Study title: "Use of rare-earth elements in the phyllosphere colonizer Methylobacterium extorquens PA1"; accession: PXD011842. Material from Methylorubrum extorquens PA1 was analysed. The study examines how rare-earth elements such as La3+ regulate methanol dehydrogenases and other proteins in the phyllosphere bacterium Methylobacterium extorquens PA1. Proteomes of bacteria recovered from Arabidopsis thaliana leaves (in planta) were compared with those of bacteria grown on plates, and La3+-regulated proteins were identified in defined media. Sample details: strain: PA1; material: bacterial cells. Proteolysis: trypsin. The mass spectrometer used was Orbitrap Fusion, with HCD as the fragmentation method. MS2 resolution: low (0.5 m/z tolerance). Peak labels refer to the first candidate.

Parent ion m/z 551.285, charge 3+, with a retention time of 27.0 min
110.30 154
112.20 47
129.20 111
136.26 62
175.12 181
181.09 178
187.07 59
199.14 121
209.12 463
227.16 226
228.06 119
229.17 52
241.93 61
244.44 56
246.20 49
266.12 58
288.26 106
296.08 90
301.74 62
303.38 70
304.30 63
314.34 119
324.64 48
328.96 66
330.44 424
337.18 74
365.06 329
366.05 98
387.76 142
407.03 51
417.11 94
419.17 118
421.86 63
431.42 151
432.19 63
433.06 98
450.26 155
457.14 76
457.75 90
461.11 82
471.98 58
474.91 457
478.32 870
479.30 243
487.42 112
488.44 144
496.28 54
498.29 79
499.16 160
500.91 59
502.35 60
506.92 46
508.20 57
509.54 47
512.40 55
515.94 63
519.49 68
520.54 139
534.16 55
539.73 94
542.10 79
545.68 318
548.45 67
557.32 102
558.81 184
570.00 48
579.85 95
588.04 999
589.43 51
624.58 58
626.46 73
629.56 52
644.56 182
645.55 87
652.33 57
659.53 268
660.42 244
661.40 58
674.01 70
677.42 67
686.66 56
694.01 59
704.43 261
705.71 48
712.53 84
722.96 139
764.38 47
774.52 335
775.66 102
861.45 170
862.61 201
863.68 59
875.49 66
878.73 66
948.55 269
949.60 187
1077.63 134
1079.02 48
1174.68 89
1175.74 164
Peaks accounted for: 175.12 [y1+ +R] | 303.38 [y2+ +K] | 487.42 [y4+ +AL] | 301.74 [y5++ +D] | 659.53 [y6+ +G] | 330.44 [y6++] | 774.52 [y7+ +D] | 861.45 [y8+ +S] | 431.42 [y8++] | 948.55 [y9+ +S] | 474.91 [y9++] | 1077.63 [y10+ +E] | 539.73 [y10++] | 1174.68 [y11+ +P] | 588.04 [y11++] | 644.56 [y12++ +L] | 694.01 [y13++ +V] | 209.12 [b2+ +HA] | 266.12 [b3+ +G] | 365.06 [b4+ +V] | 478.32 [b5+ +L] | 704.43 [b7+ +PE] | 557.32 [b6-H2O+] | 488.44 [b10-H2O++] | 181.09 [a2+] | 288.26 [b6++ or y8+++] | 545.68 [precursor-H2O+++] | 366.05 [b4+ isotope] | 479.30 [b5+ isotope] | 775.66 [y7+ isotope] | 949.60 [y9+ isotope]
Peptide call: HAGVLPESSDGDALKR (very high)
Modifications: none | Elemental formula: C69H114N22O25 | Intensity explained: 56% | Backbone bonds with an ion: 13 of 15 | From protein: Uroporphyrinogen decarboxylase (hemE, A0AAX3WLZ1) | Position in protein: 228-243 | Protein's organism: Methylorubrum extorquens | Neutral mass: 1650.833 Da | Order taken from the database: H1-A2, A13-L14